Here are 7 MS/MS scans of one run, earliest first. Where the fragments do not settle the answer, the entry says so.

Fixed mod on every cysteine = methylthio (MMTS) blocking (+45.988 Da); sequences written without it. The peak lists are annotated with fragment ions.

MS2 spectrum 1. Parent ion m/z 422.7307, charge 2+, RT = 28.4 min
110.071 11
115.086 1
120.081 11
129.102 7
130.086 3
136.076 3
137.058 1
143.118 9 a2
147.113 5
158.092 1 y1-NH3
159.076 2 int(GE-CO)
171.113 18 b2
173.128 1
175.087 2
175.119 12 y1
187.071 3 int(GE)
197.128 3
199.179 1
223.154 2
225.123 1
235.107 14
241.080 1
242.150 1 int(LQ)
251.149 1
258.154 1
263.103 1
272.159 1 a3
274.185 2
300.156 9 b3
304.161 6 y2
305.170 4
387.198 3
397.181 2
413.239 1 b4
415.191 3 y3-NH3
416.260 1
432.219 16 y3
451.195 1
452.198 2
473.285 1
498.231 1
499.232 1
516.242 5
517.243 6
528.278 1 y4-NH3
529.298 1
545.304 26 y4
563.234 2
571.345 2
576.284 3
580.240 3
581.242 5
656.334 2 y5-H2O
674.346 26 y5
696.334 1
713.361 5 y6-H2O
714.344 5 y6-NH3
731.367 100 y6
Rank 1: LGELQER (prob. 0.99)
Precursor mass error: +2.1 ppm | Backbone bonds with an ion: 6 of 6 | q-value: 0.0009

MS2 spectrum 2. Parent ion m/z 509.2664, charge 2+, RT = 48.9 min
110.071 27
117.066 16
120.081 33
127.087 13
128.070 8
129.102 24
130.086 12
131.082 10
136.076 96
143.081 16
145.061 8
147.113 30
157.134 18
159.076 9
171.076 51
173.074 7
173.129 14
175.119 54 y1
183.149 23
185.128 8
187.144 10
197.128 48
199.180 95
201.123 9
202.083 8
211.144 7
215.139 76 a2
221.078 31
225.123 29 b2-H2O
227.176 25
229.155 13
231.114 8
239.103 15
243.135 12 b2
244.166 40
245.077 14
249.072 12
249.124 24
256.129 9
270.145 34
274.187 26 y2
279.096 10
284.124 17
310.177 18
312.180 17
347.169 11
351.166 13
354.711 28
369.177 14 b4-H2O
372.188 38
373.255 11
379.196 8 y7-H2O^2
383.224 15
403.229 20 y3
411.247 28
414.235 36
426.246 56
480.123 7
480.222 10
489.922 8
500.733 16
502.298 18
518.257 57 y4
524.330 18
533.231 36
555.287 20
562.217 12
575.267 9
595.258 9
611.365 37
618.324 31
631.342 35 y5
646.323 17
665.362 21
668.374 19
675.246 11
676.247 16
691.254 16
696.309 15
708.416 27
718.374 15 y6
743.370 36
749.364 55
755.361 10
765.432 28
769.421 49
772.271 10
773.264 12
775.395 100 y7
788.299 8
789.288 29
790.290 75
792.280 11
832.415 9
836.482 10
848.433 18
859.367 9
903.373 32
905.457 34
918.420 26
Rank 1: ELGSLDEVR (prob. 0.99)
Precursor mass error: +4.3 ppm | Backbone bonds with an ion: 7 of 8 | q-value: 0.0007

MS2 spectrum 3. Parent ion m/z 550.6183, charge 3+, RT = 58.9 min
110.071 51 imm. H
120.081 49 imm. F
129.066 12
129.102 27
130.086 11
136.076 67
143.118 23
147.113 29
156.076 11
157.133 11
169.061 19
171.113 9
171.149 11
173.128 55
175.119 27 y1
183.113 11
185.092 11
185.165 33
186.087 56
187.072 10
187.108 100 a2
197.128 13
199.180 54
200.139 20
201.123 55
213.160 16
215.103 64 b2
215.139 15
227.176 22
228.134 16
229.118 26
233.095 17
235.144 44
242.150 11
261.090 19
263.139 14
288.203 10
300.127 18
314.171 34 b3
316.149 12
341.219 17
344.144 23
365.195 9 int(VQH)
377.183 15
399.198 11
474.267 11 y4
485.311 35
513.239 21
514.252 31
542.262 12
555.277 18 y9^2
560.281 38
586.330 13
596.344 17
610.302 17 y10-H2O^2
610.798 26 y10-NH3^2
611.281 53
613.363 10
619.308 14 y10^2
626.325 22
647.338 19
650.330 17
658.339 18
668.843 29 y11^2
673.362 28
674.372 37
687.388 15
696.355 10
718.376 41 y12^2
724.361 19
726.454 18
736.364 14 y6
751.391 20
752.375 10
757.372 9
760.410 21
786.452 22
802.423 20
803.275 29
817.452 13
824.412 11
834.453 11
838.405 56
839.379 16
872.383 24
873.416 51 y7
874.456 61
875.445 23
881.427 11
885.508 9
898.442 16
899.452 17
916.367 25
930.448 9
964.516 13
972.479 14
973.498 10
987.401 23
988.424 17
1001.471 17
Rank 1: DVVVQHVHFDGLER (prob. 0.99)
Precursor mass error: +0.6 ppm | Backbone bonds with an ion: 8 of 13 | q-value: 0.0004
Probable second peptide in the scan: VYNISDFSR (2+), giving b2 263.139, b3 377.183, y5 611.281, y6 724.361, y7 838.405, y8 1001.471

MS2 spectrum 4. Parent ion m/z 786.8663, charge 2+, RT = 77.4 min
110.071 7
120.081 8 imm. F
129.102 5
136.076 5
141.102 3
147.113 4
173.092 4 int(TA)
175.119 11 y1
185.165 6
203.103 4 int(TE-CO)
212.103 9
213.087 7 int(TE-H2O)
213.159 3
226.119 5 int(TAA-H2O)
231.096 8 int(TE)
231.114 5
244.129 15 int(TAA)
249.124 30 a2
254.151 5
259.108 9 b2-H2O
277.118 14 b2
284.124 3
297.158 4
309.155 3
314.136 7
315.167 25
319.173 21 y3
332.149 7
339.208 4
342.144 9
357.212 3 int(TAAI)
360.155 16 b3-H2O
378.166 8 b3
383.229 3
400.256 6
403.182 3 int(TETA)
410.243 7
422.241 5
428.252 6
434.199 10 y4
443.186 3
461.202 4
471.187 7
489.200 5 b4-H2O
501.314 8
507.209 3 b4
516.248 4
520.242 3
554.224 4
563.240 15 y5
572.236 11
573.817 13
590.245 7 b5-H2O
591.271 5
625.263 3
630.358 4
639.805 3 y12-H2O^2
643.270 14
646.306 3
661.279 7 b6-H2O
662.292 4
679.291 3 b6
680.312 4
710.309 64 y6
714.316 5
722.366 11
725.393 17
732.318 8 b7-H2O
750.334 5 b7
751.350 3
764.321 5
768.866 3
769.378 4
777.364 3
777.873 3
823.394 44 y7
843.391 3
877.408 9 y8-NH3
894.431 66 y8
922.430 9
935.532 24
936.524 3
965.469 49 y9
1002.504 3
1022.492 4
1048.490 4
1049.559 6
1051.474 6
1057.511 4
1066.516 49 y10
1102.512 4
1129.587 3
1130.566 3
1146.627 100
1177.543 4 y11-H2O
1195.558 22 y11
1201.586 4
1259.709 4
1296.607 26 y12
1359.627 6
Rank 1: EFTETAAIFEDGSR (prob. 0.99)
Precursor mass error: +4.9 ppm | Backbone bonds with an ion: 11 of 13 | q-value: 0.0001

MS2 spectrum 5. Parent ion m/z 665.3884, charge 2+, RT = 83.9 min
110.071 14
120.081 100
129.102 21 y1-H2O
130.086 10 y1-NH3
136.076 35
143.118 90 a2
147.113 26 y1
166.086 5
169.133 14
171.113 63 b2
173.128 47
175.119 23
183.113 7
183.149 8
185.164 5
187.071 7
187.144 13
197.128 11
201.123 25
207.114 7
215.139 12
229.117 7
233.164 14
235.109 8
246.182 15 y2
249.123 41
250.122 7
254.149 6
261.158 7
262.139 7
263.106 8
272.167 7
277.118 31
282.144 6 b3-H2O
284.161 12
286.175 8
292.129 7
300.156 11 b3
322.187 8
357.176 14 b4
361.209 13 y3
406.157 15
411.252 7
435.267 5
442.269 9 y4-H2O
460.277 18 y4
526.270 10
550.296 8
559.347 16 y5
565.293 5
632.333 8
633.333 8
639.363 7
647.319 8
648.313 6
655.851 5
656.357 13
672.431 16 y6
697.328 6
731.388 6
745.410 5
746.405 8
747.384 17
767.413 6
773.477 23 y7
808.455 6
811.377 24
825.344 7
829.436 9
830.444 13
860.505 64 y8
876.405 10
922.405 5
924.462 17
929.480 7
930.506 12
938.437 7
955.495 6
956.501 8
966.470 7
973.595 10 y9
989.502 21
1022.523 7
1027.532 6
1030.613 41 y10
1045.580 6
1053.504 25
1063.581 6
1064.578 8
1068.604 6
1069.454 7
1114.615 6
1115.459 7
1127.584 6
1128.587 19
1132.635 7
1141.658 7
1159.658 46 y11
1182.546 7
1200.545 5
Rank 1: AVEGLSTLVVDVK (prob. 0.99)
Precursor mass error: +5.3 ppm | Backbone bonds with an ion: 11 of 12 | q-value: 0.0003

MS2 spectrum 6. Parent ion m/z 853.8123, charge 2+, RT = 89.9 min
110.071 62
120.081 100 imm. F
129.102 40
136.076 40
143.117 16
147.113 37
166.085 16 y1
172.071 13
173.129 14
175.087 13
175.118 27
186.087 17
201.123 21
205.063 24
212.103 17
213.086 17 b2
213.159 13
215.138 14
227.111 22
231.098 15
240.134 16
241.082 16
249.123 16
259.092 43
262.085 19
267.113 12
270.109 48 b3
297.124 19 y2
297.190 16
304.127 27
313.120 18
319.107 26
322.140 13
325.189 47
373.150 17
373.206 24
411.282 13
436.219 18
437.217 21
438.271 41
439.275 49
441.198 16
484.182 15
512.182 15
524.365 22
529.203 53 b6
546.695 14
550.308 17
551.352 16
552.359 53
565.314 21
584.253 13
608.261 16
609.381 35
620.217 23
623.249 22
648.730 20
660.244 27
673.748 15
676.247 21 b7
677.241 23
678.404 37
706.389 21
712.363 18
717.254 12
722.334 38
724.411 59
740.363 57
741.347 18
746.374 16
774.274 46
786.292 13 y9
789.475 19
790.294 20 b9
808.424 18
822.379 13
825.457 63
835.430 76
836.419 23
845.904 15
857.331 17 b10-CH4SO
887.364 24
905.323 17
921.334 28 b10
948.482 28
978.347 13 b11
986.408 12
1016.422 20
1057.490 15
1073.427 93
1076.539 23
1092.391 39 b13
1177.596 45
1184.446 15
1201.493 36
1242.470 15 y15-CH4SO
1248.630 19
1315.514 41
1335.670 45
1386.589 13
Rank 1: DPGMGAM(ox)GGMGGGM(ox)GGGMF (prob. 0.50) or DPGMGAM(ox)GGMGGGMGGGM(ox)F (prob. 0.25) or DPGMGAMGGM(ox)GGGM(ox)GGGMF (prob. 0.10) or something else (prob. 0.15)

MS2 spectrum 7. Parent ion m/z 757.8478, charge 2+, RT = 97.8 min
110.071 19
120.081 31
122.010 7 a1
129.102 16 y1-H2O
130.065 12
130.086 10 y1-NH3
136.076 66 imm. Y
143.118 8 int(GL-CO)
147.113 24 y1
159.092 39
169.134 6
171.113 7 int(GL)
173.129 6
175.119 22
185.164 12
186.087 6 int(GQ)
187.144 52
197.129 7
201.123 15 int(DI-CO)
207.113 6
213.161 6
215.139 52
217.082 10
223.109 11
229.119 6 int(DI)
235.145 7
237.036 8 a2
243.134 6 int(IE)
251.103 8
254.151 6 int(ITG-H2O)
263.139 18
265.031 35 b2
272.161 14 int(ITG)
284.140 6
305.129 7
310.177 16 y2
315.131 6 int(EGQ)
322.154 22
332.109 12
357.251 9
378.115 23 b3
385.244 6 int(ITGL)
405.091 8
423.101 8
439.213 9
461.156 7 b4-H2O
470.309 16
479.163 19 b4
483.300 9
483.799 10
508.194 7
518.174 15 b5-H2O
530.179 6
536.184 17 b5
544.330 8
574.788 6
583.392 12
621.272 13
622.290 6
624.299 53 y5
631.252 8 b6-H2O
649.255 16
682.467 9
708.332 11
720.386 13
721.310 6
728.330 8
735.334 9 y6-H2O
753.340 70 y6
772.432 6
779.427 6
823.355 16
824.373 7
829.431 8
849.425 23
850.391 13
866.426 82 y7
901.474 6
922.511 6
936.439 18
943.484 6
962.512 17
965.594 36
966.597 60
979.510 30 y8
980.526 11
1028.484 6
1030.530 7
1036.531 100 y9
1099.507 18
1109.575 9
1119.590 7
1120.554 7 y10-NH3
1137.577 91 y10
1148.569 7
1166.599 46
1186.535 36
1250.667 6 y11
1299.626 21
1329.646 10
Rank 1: CDITGLIEGQEYK (prob. 0.99)
Precursor mass error: +1.2 ppm | Backbone bonds with an ion: 9 of 12 | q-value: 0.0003
Probable second peptide in the scan: TIISYIDEQFER (2+), giving y1 175.119, b2 215.139, y5 708.332, y6 823.355, y7 936.439, y8 1099.507, y9 1186.535, y10 1299.626

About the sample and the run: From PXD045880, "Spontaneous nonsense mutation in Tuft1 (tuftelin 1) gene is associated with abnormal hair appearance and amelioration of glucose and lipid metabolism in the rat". The sample is from Rattus norvegicus. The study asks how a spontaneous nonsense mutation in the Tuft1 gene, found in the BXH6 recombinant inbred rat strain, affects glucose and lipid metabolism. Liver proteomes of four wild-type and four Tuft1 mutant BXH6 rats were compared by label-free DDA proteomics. Sample details: strain: BXH6 recombinant inbred; material: liver; genotype: Tuft1 nonsense mutant. The peptides result from digestion with trypsin. These are HCD spectra acquired on Orbitrap Exploris 480.